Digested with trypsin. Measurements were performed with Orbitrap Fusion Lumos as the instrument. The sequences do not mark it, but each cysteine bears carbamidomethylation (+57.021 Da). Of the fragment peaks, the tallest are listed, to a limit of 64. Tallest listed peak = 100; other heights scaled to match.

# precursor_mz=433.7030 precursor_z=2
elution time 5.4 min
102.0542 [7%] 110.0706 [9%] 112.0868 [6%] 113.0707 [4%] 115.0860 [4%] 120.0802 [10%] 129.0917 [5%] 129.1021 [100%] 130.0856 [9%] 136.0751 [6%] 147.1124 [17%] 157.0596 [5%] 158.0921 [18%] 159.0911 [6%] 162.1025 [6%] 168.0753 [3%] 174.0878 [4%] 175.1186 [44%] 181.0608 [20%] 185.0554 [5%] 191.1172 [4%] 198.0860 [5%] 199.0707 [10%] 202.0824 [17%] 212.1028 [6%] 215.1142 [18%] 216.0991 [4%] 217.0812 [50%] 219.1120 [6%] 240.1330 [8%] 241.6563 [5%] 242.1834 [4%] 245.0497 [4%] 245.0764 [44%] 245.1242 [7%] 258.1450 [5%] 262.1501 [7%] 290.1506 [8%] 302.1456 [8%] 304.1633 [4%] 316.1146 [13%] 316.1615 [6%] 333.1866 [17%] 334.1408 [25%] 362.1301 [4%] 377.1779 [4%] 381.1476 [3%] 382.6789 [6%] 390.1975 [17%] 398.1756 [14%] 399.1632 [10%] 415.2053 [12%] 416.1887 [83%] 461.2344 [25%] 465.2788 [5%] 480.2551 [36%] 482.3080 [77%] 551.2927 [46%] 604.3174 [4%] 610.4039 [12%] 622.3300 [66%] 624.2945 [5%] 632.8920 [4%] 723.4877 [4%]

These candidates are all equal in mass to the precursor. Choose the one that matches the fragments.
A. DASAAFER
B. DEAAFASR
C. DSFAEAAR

DEAAFASR (B). Matching b and y ions: 2 for A, 8 for B and 1 for C.

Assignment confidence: high, 99%
Peak identities:
175.1186 y(1)
262.1501 y(2)
333.1866 y(3)
480.2551 y(4)
551.2927 y(5)
622.3300 y(6)
245.0764 b(2)
316.1146 b(3)
158.0921 y(1)-NH3
245.1242 y(2)-NH3
316.1615 y(3)-NH3
604.3174 y(6)-H2O
217.0812 a(2)
290.1506 int AAF
102.0542 E immonium
112.0868 R-NH3 immonium
120.0802 F immonium